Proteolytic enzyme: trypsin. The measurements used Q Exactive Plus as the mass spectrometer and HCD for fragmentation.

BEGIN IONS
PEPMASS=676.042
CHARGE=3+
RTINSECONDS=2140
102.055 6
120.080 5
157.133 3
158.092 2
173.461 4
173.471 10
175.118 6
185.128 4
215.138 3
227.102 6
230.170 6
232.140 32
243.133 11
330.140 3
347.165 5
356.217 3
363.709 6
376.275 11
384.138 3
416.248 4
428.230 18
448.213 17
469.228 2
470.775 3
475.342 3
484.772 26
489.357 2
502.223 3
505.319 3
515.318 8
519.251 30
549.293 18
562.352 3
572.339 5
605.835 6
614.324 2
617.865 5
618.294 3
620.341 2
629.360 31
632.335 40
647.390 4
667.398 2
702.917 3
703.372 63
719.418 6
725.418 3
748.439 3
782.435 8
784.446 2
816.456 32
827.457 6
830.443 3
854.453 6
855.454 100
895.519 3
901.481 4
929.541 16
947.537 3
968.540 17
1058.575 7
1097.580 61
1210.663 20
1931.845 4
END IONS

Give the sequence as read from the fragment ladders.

The precursor ion at m/z 676.042 carries charge 3+, so its neutral mass is 2025.104 Da.

Here is the y series, read from the C-terminus and starting from water plus a proton (19.018):
y1 175.118: +156.100 = R
y2 232.140: +57.022 = G
y3 347.165: +115.025 = possibly D
y4 448.213: +101.048 = T
y5 519.251: +71.038 = A
y6 632.335: +113.084 = L/I
y7 703.372: +71.037 = A
y8 816.456: +113.084 = L/I
y9 929.541: +113.085 = L/I
y10 1058.575: +129.034 = E
Remaining mass between the last y ion and MH+: 967.54 = an open gap

Stepping through the b ions from the N-terminus, beginning from a proton (1.007):
b1 416.248: +415.241 = W with the terminal +229.16
b2 515.318: +99.070 = V
b3 572.339: +57.021 = G
b4 629.360: +57.021 = G
b6 855.454: +226.094 = a gap (could be E + P, in either order)
b7 968.540: +113.086 = L/I
b8 1097.580: +129.040 = E
b9 1210.663: +113.083 = L/I

Partial sequence: [TMT6plex]-WVGG{226.094}LELLALAT{115.025}GR. L is written for L/I.

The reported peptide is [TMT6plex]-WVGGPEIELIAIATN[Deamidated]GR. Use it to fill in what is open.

PE weighs 226.095, for the gap of 226.094.
N[Deamidated] weighs 115.027, for the gap of 115.025.
Calculated mass 2025.110 Da; observed 2025.104 Da.

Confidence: confident
Fragment ions:
  175.118 y1
  232.140 y2
  347.165 y3
  448.213 y4
  519.251 y5
  632.335 y6
  703.372 y7
  816.456 y8
  929.541 y9
  1058.575 y10
  416.248 b1
  515.318 b2
  572.339 b3
  629.360 b4
  855.454 b6
  968.540 b7
  1097.580 b8
  1210.663 b9
  158.092 y1-NH3
  330.140 y3-NH3
  502.223 y5-NH3
  614.324 y6-H2O
  827.457 a6
  157.133 int IA-CO
  185.128 int IA
  215.138 int EI-CO
  227.102 int PE
  243.133 int EI
  356.217 int IEL
  469.228 int PEIE
  102.055 E immonium
  230.170 whole tag